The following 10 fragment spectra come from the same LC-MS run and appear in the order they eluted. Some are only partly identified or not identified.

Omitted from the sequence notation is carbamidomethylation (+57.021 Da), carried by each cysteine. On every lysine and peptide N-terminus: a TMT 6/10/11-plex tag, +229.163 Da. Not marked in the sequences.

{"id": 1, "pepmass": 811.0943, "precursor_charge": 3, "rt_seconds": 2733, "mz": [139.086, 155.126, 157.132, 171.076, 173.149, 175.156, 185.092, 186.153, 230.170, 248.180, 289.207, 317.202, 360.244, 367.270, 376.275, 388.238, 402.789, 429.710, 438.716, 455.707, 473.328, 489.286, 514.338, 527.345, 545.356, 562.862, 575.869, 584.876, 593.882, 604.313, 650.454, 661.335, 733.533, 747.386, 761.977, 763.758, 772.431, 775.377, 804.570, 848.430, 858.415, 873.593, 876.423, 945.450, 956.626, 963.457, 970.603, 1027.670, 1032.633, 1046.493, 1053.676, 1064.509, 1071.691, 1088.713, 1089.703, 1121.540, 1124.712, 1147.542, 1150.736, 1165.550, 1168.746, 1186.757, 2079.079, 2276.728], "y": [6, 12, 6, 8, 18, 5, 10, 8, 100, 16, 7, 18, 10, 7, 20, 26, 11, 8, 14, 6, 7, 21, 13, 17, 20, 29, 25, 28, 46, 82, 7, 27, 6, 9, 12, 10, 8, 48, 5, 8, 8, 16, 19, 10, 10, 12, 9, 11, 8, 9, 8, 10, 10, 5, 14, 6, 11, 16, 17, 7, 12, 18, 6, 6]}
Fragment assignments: 376.275 y_1; 733.533 y_2; 367.270 y_2(2+); 804.570 y_3; 402.789 y_3(2+); 1089.703 y_6; 545.356 y_6(2+); 1186.757 y_7; 593.882 y_7(2+); 317.202 b_1; 388.238 b_2; 489.286 b_3; 604.313 b_4; 661.335 b_5; 775.377 b_6; 876.423 b_7; 963.457 b_8; 1064.509 b_9; 873.593 y_4-18; 1071.691 y_6-18; 1168.746 y_7-18; 584.876 y_7-18(2+); 858.415 b_7-18; 945.450 b_8-18; 1046.493 b_9-18; 1147.542 b_10-98; 289.207 a_1; 360.244 a_2; 747.386 a_6; 848.430 a_7; 230.170 whole tag
Candidates:
* SATDGNTSTT(ph)PPTSAKK (confidence 95%)

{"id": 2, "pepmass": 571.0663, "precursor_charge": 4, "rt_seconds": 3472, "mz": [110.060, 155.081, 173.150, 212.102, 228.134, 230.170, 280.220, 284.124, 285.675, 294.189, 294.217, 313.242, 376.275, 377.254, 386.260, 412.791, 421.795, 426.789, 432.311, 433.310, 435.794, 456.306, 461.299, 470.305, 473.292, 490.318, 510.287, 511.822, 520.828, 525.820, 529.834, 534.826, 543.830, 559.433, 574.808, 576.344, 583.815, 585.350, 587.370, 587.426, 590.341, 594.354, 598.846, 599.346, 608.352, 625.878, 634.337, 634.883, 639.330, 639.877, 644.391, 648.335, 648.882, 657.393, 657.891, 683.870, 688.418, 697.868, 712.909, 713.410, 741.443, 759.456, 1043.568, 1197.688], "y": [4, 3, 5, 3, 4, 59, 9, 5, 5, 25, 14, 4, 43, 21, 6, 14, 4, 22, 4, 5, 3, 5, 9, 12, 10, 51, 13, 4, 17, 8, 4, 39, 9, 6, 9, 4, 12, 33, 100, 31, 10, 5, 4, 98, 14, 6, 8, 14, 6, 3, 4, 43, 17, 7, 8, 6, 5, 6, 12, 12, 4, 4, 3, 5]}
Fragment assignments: 376.275 y_1; 490.318 y_2; 587.370 y_3; 294.189 y_3(2+); 688.418 y_4; 759.456 y_5; 587.426 b_1; 294.217 b_1(2+); 583.815 b_6(2+); 648.335 b_7(2+); 697.868 b_8(2+); 473.292 y_2-17; 285.675 y_3-17(2+); 741.443 y_5-18; 377.254 b_3-98(2+); 426.789 b_4-98(2+); 470.305 b_5-98(2+); 510.287 b_5-18(2+); 534.826 b_6-98(2+); 574.808 b_6-18(2+); 1197.688 b_7-98; 599.346 b_7-98(2+); 639.330 b_7-18(2+); 648.882 b_8-98(2+); 712.909 b_9-98(2+); 559.433 a_1; 212.102 internal PN; 228.134 internal VQ; 230.170 whole tag; 713.410 b_9-98(2+)+i
Candidates:
* KPS(ph)VSEEVQATPNK (confidence 75%)
* KPSVS(ph)EEVQATPNK (confidence 25%)
Localization is not certain.

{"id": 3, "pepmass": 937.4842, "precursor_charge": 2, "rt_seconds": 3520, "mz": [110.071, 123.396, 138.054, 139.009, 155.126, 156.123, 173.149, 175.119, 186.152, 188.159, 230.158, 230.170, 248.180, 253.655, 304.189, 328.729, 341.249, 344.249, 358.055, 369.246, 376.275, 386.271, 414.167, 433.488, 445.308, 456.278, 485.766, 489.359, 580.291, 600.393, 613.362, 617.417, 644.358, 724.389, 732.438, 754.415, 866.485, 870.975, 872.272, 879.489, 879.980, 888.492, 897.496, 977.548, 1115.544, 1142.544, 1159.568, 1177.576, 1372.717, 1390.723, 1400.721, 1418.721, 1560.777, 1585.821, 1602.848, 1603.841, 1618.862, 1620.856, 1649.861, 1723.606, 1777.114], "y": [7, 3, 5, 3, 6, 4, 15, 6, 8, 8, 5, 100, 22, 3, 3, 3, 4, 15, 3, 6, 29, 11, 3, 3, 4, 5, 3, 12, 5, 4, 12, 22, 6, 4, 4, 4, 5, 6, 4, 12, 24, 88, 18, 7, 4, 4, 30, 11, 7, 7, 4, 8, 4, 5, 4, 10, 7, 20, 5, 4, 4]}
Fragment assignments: 376.275 y_1; 489.359 y_2; 617.417 y_3; 732.438 y_4; 977.548 y_7; 386.271 b_1; 600.393 y_3-17; 1390.723 y_11-98; 456.278 b_2-17; 613.362 b_4-98; 1159.568 b_9-98; 580.291 b_9-98(2+); 1400.721 b_11-98; 445.308 a_2; 888.492 prec-98(2+); 230.170 whole tag
Candidates:
* RSAS(ph)WGSTDQLK (confidence 80%)
* RS(ph)ASWGSTDQLK (confidence 15%)
Localization is not certain.

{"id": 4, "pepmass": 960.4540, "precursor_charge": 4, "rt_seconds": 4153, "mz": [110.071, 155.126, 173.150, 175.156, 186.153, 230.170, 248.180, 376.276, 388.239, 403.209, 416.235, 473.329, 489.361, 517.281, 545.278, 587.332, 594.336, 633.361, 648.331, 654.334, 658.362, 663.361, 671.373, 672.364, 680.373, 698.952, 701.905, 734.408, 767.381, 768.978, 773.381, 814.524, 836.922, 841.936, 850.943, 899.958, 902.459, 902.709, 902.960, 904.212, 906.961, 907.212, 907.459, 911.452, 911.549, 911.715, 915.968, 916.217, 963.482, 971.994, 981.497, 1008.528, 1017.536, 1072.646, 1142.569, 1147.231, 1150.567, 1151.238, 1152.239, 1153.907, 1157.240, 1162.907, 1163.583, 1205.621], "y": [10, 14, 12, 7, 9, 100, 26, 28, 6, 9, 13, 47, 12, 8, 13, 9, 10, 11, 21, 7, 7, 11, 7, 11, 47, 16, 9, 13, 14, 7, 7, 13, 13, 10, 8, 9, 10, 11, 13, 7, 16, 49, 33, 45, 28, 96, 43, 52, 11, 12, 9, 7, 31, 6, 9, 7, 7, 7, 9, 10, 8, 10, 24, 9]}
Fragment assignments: 376.276 y_1; 473.329 y_2; 633.361 y_3; 734.408 y_4; 1017.536 y_6; 680.373 y_9(2+); 416.235 b_2; 545.278 b_3; 658.362 b_4; 1072.646 b_6; 671.373 y_9-18(2+); 836.922 y_12-98(2+); 971.994 y_14-98(2+); 1150.567 y_17-98(2+); 672.364 b_9-98(2+); 850.943 b_12-98(2+); 388.239 a_2; 517.281 a_3; 230.170 whole tag
Candidates:
* GEELGKS(ph)SDLEDNRS(ph)EDSVRPWTCPK (confidence 30%)
* GEELGKSS(ph)DLEDNRS(ph)EDSVRPWTCPK (confidence 25%)
* GEELGKS(ph)SDLEDNRSEDS(ph)VRPWTCPK (confidence 25%)
* GEELGKSS(ph)DLEDNRSEDS(ph)VRPWTCPK (confidence 20%)
Localization is not certain.

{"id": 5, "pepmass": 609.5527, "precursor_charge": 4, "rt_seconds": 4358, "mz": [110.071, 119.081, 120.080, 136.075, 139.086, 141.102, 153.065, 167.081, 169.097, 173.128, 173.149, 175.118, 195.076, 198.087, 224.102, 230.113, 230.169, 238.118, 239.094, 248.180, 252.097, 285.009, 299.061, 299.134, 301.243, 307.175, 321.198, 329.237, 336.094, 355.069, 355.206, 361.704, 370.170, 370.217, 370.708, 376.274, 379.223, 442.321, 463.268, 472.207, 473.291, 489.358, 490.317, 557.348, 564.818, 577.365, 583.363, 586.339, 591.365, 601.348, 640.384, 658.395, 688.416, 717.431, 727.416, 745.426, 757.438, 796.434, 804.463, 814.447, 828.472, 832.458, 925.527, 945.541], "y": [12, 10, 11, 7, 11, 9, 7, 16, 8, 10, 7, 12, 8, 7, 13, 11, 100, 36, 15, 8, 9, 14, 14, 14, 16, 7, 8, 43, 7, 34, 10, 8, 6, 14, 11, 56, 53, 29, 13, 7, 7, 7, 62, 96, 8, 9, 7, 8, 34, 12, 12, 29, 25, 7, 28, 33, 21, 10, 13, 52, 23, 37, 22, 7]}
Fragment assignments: 376.274 y_1; 490.317 y_2; 591.365 y_3; 688.416 y_4; 329.237 b_1; 442.321 b_2; 557.348 b_3; 658.395 b_4; 745.426 b_5; 832.458 b_6; 945.541 b_7; 473.291 y_2-17; 757.438 y_5-98; 379.223 y_5-98(2+); 828.472 y_6-98; 925.527 y_7-98; 463.268 y_7-98(2+); 640.384 b_4-18; 727.416 b_5-18; 814.447 b_6-18; 301.243 a_1; 717.431 a_5; 804.463 a_6; 141.102 internal AP-28; 169.097 internal AP; 336.094 internal PAS(ph); 230.169 whole tag
Candidates:
* VLDTSSLT(ph)QSAPAS(ph)PTNK (confidence 55%)
* VLDTSSLTQS(ph)APAS(ph)PTNK (confidence 45%)
Localization is not certain.

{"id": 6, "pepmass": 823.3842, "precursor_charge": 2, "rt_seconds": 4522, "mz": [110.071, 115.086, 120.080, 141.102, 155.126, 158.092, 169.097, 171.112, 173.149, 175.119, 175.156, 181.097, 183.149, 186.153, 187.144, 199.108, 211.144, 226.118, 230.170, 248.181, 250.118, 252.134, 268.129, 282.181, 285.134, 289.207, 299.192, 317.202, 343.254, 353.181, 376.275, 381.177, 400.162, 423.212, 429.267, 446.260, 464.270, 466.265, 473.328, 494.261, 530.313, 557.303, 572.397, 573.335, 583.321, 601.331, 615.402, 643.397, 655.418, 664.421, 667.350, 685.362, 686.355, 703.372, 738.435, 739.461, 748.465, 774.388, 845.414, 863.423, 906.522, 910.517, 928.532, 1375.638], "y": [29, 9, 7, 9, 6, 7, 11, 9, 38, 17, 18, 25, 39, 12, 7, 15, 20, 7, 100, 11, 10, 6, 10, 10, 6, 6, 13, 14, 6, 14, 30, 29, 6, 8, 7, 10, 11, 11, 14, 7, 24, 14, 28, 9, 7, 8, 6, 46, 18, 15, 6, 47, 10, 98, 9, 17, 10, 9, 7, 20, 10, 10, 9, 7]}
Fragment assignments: 175.119 y_1; 317.202 b_1; 464.270 b_2; 601.331 b_3; 863.423 b_5; 158.092 y_1-17; 685.362 y_7-98; 446.260 b_2-18; 583.321 b_3-18; 845.414 b_5-18; 289.207 a_1; 573.335 a_3; 774.388 prec-98(2+); 110.071 Imm-H; 120.080 Imm-F; 230.170 whole tag
Candidates:
* SFHFDPLSS(ph)GSR (confidence 30%)
* SFHFDPLSSGS(ph)R (confidence 25%)
* SFHFDPLS(ph)SGSR (confidence 25%)
* S(ph)FHFDPLSSGSR (confidence 10%)
Localization is not certain.

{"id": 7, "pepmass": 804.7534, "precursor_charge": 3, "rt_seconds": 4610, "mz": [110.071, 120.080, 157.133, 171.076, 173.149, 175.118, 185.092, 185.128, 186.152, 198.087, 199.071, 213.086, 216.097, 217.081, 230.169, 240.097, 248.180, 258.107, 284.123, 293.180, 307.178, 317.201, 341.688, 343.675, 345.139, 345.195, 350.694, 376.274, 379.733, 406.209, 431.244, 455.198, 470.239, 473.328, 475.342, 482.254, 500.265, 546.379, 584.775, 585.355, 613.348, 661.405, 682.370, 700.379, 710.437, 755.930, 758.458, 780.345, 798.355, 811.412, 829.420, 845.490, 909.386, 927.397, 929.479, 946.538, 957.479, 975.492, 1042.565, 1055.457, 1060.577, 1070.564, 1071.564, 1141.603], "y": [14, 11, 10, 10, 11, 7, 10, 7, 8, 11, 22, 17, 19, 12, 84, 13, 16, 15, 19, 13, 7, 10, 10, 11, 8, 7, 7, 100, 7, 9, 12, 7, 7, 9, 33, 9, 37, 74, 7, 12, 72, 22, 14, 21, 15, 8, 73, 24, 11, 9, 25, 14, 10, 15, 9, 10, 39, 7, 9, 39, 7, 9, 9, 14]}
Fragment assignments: 376.274 y_1; 475.342 y_2; 546.379 y_3; 661.405 y_4; 758.458 y_5; 379.733 y_5(2+); 845.490 y_6; 946.538 y_7; 1060.577 y_8; 317.201 b_1; 431.244 b_2; 798.355 b_5; 927.397 b_6; 1055.457 b_7; 1042.565 y_8-18; 500.265 b_3-98; 613.348 b_4-98; 700.379 b_5-98; 780.345 b_5-18; 829.420 b_6-98; 909.386 b_6-18; 957.479 b_7-98; 1070.564 b_8-98; 1141.603 b_9-98; 157.133 internal LA-28; 185.092 internal SP; 185.128 internal LA; 198.087 internal NT-18; 199.071 internal SE-18; 213.086 internal PD; 216.097 internal NT; 217.081 internal SE; 240.097 internal EQ-18; 258.107 internal EQ; 284.123 internal PDA; 345.139 internal SEQ; 230.169 whole tag; 1071.564 b_8-98+i
Candidates:
* SNS(ph)LSEQLAINTSPDAVK (confidence 99%)

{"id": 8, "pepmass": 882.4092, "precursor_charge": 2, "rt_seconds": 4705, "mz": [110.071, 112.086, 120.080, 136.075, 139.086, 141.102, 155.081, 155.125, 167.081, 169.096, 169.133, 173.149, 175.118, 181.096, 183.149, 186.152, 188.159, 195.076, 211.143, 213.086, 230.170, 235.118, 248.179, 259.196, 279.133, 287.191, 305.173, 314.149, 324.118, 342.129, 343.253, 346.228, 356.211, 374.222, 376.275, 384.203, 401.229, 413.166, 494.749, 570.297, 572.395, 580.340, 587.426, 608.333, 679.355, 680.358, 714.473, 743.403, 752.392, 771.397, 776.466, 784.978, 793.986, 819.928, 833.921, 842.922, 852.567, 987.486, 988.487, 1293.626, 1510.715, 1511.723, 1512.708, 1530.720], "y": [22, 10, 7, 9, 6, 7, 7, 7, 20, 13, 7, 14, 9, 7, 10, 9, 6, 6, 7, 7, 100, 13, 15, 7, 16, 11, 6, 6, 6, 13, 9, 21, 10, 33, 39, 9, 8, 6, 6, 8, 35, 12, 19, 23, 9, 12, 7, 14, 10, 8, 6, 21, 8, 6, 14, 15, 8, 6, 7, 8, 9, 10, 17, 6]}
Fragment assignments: 279.133 y_2; 679.355 y_5; 287.191 b_1; 374.222 b_2; 608.333 b_4; 771.397 b_5; 356.211 b_2-18; 987.486 b_7-98; 259.196 a_1; 346.228 a_2; 580.340 a_4; 743.403 a_5; 401.229 internal PFR; 110.071 Imm-H; 112.086 Imm-R-17; 120.080 Imm-F; 136.075 Imm-Y; 230.170 whole tag; 988.487 b_7-98+i
Candidates:
* GSPHYFS(ph)PFRPY (confidence 98%)

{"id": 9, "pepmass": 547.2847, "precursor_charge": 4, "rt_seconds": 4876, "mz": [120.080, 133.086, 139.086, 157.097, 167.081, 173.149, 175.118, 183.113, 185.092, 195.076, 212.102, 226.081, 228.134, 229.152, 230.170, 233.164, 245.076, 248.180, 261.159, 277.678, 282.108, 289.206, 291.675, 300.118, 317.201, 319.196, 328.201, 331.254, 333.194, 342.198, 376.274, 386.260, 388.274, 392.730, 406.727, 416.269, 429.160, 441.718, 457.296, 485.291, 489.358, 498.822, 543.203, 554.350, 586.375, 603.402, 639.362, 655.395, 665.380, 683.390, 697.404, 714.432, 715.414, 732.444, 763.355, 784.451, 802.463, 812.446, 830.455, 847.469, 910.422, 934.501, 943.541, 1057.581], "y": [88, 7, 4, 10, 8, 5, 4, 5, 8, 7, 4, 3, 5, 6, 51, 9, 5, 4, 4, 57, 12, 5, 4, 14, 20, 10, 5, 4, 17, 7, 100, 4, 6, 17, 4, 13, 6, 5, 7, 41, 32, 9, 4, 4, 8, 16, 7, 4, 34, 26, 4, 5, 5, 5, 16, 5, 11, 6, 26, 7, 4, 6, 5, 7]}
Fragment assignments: 376.274 y_1; 489.358 y_2; 603.402 y_3; 732.444 y_4; 847.469 y_5; 934.501 y_6; 317.201 b_1; 416.269 b_2; 586.375 y_3-17; 714.432 y_4-18; 715.414 y_4-17; 485.291 b_3-98; 683.390 b_5-98; 763.355 b_5-18; 830.455 b_6-98; 910.422 b_6-18; 943.541 b_7-98; 1057.581 b_8-98; 289.206 a_1; 388.274 a_2; 157.097 internal PS-28; 167.081 internal PS-18; 185.092 internal PS; 212.102 internal NP; 228.134 internal LN; 233.164 internal FL-28; 245.076 internal DE; 261.159 internal FL; 282.108 internal PSD-18; 300.118 internal PSD; 429.160 internal PSDE; 543.203 internal PSDEN; 120.080 Imm-F; 230.170 whole tag
Candidates:
* SVS(ph)PTFLNPSDENLK (confidence 99%)

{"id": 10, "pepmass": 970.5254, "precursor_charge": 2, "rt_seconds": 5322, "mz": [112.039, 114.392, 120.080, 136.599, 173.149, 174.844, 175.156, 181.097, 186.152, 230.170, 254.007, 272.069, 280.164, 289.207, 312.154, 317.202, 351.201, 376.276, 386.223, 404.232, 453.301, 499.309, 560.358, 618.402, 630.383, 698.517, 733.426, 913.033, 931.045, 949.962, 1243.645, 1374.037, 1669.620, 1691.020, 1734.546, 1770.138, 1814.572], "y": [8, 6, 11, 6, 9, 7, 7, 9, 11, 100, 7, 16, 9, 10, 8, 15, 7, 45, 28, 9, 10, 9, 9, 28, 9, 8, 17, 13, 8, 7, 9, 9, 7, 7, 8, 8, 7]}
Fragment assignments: 376.276 y_1; 618.402 y_3; 733.426 y_4; 317.202 b_1; 404.232 b_2; 386.223 b_2-18; 499.309 b_3-18; 289.207 a_1; 230.170 whole tag
Candidates:
* SSLEGPT(ph)ILDIEK (confidence 55%)
* SS(ph)LEGPTILDIEK (confidence 35%)
Localization is not certain.

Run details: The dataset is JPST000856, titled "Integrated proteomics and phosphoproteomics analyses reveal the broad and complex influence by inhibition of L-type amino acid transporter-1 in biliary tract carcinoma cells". The sample was sourced from Homo sapiens. The sample: strain: HuCCT1; material: biliary tract cancer cells; extract: IMAC phosphopeptide enrichment. The proteins had been digested by trypsin. The spectra were recorded on Q Exactive.